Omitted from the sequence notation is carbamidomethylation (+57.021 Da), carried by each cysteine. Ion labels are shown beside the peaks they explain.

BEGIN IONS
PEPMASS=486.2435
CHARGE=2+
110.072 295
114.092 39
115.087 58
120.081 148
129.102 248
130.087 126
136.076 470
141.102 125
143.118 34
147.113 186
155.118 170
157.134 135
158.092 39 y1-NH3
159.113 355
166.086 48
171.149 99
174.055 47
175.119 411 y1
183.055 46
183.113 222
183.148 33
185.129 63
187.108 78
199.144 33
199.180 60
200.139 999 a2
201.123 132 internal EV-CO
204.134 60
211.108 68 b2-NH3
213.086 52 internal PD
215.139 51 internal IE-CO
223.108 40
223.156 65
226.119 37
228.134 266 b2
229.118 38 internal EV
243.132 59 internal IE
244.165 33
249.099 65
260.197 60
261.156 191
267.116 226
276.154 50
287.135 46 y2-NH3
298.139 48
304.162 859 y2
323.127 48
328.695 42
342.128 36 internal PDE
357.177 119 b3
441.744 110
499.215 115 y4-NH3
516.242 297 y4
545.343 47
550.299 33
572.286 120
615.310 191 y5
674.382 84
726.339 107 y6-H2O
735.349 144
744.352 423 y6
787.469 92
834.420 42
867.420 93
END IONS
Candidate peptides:
1. NIEVPDER, probability 0.99
Mods: none | Elemental formula: C40H66N12O16 | Theoretical neutral mass: 970.4720 Da | Precursor mass error: +0.5 ppm | Share of listed intensity explained: 47% | Backbone bonds with an ion: 5 of 7 | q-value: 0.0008 | Neutral mass: 970.472 Da | Order not fixed by the main ion series: N1-I2, P5-D6

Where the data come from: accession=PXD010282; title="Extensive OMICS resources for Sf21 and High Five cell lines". The study covers Spodoptera frugiperda and Trichoplusia ni. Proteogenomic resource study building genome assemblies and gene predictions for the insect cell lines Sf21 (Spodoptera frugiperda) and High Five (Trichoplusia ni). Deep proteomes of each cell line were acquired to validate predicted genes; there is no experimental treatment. Sample details: strain: Sf21; material: cells; extract: tryptic peptides, high pH reversed-phase prefractionated; method: MaxQuant Andromeda peak list, HCD FTMS. Enzyme: trypsin. Processing: isotope clusters collapsed and converted to charge 1; other peaks left as measured.